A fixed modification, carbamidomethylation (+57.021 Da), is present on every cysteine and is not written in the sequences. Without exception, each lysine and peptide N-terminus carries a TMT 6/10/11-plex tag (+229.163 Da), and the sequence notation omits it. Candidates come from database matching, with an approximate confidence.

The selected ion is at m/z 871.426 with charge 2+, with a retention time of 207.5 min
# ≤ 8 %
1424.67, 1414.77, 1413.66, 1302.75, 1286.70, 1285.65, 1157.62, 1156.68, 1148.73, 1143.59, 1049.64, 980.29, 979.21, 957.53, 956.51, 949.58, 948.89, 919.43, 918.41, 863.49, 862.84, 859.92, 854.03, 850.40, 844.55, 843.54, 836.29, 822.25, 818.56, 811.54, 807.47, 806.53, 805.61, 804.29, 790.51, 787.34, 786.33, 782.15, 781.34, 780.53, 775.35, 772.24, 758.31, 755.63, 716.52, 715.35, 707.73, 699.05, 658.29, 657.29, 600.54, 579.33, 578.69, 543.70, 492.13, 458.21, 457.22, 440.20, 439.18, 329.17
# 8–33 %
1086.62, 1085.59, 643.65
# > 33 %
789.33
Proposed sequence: ELQDQLEAEQYF
Conf.: highly likely, 90%
Modified residues: only the fixed ones
Elemental formula: C75[13C]4H117N16[15N]O27
Share of listed intensity explained: 14%
Measured neutral mass: 1740.837 Da
Specificity: one end was not made by the enzyme
Stretches of unproven order: E1-Q5, Y11-F12
Labelled peaks:
ion	m/z
y2	329.17
y3	457.22
y5	657.29
y6	786.33
b5	843.54
b6	956.51
b7	1085.59
b8	1156.68
b9	1285.65
b10	1413.66

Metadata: Sample origin: Rattus norvegicus. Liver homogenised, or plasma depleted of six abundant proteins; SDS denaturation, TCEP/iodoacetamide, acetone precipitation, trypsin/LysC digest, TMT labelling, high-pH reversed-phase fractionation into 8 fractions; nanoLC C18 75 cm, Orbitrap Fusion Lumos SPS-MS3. The peptides come from proteins digested with trypsin. The mass spectrometer used was Orbitrap Fusion Lumos, with CID as the fragmentation method. The fragment scans are low resolution (about ±0.5 m/z).